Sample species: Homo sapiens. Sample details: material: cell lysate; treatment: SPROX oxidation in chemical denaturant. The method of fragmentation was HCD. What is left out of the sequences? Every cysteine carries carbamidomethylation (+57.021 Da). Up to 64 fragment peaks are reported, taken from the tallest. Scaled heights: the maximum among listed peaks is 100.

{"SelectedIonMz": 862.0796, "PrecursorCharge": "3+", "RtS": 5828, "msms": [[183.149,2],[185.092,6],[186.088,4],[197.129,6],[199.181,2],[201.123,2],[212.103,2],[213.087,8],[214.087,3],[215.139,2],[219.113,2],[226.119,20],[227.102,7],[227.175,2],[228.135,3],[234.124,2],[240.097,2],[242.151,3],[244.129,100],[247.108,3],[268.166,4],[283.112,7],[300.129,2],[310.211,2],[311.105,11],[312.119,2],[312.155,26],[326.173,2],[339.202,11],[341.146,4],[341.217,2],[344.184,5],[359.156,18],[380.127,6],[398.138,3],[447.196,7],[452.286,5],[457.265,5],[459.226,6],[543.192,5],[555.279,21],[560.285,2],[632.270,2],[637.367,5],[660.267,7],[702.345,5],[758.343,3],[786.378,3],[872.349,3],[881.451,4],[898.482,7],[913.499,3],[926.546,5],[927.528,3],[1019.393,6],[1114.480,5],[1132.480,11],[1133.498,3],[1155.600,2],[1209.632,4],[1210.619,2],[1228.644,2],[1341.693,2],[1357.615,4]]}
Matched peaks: 244.129 y2 +PQ, 359.156 y3 +D, 555.279 y5 +PV, 702.345 y6 +F, 311.105 b2 +M(+15.99)Y, 398.138 b3 +S, 660.267 b5 +YV, 1019.393 b8 +TEE, 1132.480 b9 +L, 226.119 y2-H2O, 227.102 y2-NH3, 341.146 y3-H2O, 1209.632 y11-H2O, 1210.619 y11-NH3, 247.108 b2-CH4SO, 380.127 b3-H2O, 543.192 b4-H2O, 872.349 b7-H2O, 1114.480 b9-H2O, 283.112 a2, 632.270 a5, 185.092 internal DP-CO, 186.088 internal NA, 197.129 internal PV, 199.181 internal LI-CO, 201.123 internal VT, 213.087 internal DP, 227.175 internal LI, 228.135 internal IN, 242.151 internal QL, 300.129 internal NAN, 312.155 internal PVD, 339.202 internal LPQ, 341.217 internal LIN, 447.196 internal NANF, 452.286 internal LPQL, 459.226 internal FPVD, 637.367 internal PQLINA
Sequence: M(+15.99)YSYVTEELPQLINANFPVDPQ
Posterior probability: 0.90
Calculated monoisotopic mass: 2583.2203 Da
Matched intensity: 82%
Source protein: S-formylglutathione hydrolase (ESD, P10768)
Species: Homo sapiens
Measured neutral mass: 2583.217 Da
Order taken from the database: M1-Y2, Y4-V5, T6-E8, P10-N16, P18-V19, P21-Q22